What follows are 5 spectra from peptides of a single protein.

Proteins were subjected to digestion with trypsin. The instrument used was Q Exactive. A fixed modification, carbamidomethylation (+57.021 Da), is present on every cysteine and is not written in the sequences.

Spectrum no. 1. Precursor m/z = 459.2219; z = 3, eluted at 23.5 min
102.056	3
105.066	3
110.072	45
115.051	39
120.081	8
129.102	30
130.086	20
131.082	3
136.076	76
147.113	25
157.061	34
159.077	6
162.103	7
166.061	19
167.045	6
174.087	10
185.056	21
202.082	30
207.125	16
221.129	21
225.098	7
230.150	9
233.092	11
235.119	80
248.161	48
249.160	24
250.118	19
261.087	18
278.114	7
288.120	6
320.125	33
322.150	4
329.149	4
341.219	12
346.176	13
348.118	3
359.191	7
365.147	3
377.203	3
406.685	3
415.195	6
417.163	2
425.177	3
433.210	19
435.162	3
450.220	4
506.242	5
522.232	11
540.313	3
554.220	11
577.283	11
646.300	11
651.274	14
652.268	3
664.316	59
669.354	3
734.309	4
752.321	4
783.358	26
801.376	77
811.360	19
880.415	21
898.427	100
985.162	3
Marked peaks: 147.11 y1, 248.16 y2, 377.20 y3, 506.24 y4, 577.28 y5, 664.32 y6, 801.38 y7, 898.43 y8, 202.08 b2, 365.15 b3, 129.10 y1-H2O, 130.09 y1-NH3, 230.15 y2-H2O, 359.19 y3-H2O, 646.30 y6-H2O, 783.36 y7-H2O, 880.42 y8-H2O, 185.06 b2-NH3, 348.12 b3-NH3, 174.09 a2, 131.08 internal-SA-CO, 159.08 internal-SA, 207.13 internal-PH-CO, 225.10 internal-HS, 235.12 internal-PH, 250.12 internal-NY-CO, 278.11 internal-NY, 288.12 internal-SAE, 322.15 internal-PHS, 417.16 internal-SAEE, 425.18 internal-HSAE, 522.23 internal-PHSAE, 651.27 internal-PHSAEE, 102.06 immonium E, 110.07 immonium H, 136.08 immonium Y
Putative IDs:
1. SNYIPHSAEETK (prob. 0.99)

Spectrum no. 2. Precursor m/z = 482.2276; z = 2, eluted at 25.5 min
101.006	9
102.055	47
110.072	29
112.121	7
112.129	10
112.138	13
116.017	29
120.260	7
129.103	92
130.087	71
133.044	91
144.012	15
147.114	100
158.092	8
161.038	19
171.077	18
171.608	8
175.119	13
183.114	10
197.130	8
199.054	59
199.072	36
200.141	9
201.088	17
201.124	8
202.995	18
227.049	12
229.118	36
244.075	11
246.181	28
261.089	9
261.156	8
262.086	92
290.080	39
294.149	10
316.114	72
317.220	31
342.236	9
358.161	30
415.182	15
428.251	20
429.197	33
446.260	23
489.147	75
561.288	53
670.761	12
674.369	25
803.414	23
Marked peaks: 147.11 y1, 246.18 y2, 317.22 y3, 446.26 y4, 561.29 y5, 674.37 y6, 803.41 y7, 290.08 b2, 129.10 y1-H2O, 130.09 y1-NH3, 428.25 y4-H2O, 133.04 a1, 262.09 a2, 201.09 internal-EA, 201.12 internal-LD-CO, 229.12 internal-LD, 316.11 internal-DEA, 358.16 internal-ELD, 415.18 internal-DEAV, 429.20 internal-LDEA, 102.06 immonium E
Putative IDs:
1. CELDEAVK (prob. 0.99)

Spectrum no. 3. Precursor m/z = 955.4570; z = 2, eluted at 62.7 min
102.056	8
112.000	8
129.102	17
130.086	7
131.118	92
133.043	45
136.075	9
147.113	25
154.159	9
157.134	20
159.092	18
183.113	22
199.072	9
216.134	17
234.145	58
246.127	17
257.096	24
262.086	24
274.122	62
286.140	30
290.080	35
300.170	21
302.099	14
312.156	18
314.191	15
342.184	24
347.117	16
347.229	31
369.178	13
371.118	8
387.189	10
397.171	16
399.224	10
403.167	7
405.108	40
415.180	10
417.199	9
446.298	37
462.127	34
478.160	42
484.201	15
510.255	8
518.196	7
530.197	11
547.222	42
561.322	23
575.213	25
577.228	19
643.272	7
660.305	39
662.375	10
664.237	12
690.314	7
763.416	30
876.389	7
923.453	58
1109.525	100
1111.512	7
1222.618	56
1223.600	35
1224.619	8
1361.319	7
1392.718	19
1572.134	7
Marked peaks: 147.11 y1, 234.15 y2, 347.23 y3, 446.30 y4, 561.32 y5, 662.38 y6, 763.42 y7, 923.45 y8, 1109.53 y9, 1222.62 y10, 1392.72 y12, 274.12 b2, 403.17 b3, 518.20 b4, 575.21 b5, 129.10 y1-H2O, 130.09 y1-NH3, 216.13 y2-H2O, 246.13 a2, 547.22 a5, 262.09 internal-CT, 286.14 internal-DGI, 290.08 internal-CE, 300.17 internal-LW, 302.10 internal-EDG, 347.12 internal-WC, 399.22 internal-DGIL, 405.11 internal-CED, 415.18 internal-EDGI, 417.20 internal-TTDV, 462.13 internal-CEDG, 478.16 internal-CTTD, 102.06 immonium E, 133.04 immonium C(cam), 159.09 immonium W
Putative IDs:
1. LCEDGILWCTTDVLSK (prob. 0.99)

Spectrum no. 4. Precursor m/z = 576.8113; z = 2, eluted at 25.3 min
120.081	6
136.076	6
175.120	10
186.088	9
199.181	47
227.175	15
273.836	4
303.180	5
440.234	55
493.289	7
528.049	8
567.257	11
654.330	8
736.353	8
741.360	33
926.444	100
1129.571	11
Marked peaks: 175.12 y1, 303.18 y3, 440.23 y4, 654.33 y6, 741.36 y7, 926.44 y9, 227.18 b2, 199.18 a2, 186.09 internal-GQ
Putative IDs:
1. IIGQSVDHAGR (prob. 0.99)

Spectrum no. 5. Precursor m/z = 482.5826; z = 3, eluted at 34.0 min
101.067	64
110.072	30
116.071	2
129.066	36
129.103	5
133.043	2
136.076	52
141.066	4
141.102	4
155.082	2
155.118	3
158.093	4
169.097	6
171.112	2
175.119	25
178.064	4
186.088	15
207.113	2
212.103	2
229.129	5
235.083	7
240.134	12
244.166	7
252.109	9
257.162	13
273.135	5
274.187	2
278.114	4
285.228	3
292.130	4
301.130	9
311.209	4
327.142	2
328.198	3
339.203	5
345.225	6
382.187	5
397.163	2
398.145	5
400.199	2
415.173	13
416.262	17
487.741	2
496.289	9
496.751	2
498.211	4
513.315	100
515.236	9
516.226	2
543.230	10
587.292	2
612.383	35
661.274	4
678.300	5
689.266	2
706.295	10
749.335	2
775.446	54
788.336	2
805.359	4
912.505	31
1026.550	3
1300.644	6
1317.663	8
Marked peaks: 175.12 y1, 274.19 y2, 345.23 y3, 416.26 y4, 513.32 y5, 257.16 y5²⁺, 612.38 y6, 775.45 y7, 912.51 y8, 1026.55 y9, 1317.66 y12, 129.07 b2, 186.09 b3, 328.20 y3-NH3, 496.29 y5-NH3, 1300.64 y12-NH3, 516.23 b6-H2O, 327.14 b7-H2O²⁺, 158.09 a3, 141.10 internal-PA-CO, 169.10 internal-PA, 171.11 internal-AV, 240.13 internal-PAA, 252.11 internal-NH, 273.14 internal-HY-CO, 278.11 internal-YN, 292.13 internal-GAY, 301.13 internal-HY, 339.20 internal-VPAA, 400.20 internal-HYV, 415.17 internal-YNH, 110.07 immonium H, 136.08 immonium Y
Putative IDs:
1. GAGAYNHYVPAAVR (prob. 0.99)

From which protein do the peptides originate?
Glycine dehydrogenase subunit 1 (gcvP1, S5ZVJ8, Treponema pedis).

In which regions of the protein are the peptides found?
SNYIPHSAEETK (2-13), GAGAYNHYVPAAVR (66-79), IIGQSVDHAGR (285-295), LCEDGILWCTTDVLSK (402-417), CELDEAVK (418-425).

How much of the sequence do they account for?
The protein has 431 residues and they cover 61 of them (14%).